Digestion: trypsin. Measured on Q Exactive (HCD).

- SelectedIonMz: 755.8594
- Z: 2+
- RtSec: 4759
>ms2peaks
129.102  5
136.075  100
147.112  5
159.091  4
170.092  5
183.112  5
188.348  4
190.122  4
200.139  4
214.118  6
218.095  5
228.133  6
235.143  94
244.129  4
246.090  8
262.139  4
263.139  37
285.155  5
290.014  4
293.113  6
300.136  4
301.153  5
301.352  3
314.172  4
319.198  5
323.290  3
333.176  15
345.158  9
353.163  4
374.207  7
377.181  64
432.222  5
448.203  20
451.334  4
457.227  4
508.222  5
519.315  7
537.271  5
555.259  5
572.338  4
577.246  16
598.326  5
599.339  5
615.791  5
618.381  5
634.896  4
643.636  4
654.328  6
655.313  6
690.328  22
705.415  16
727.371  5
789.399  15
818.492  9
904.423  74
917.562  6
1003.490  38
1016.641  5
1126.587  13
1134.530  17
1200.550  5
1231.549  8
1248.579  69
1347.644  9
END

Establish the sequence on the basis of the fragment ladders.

From precursor m/z 755.8594 and charge 2+, the neutral mass comes to 1509.704 Da.

y series | from C-terminus | start H2O + H+ (19.018):
y1 147.112: +128.094 = K
y2 262.139: +115.027 = D
y3 333.176: +71.037 = A
y4 448.203: +115.027 = D
y5 577.246: +129.043 = E
y6 690.328: +113.082 = L/I
y7 789.399: +99.071 = V
y8 904.423: +115.024 = D
y9 1003.490: +99.067 = V
y10 1134.530: +131.040 = M
y11 1248.579: +114.049 = N
y12 1347.644: +99.065 = V
What remains between the final y ion and the whole peptide (MH+)? 163.07 = Y

b series (read from the N-terminus; start 1.007, a proton):
b2 263.139: +262.132 = a gap that may be V + Y (this step gives no order)
b3 377.181: +114.042 = N
b4 508.222: +131.041 = M

The spectrum matches YVNMVDVLEDADK, whose calculated mass is 1509.702 Da. Caveat: nothing in these steps tells L from I.

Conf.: 0.99
Fragment ions: 129.102 y1-H2O; 136.075 imm(Y); 147.112 y1; 218.095 internal-NM-CO; 235.143 a2; 244.129 y2-H2O; 246.090 internal-NM; 262.139 y2; 263.139 b2; 314.172 internal-VDV; 333.176 y3; 345.158 internal-VNM; 377.181 b3; 448.203 y4; 457.227 internal-DVLE; 508.222 b4; 577.246 y5; 615.791 y11-H2O++; 690.328 y6; 789.399 y7; 904.423 y8; 1003.490 y9; 1134.530 y10; 1248.579 y11; 1347.644 y12
Probably co-isolated: VNRLDEQTYEVVLSVTVTAK (3+, m/z 755.41): 214.118 b2; 319.198 y3; 519.315 y5; 598.326 b5; 618.381 y6; 705.415 y7; 727.371 b6; 818.492 y8; 917.562 y9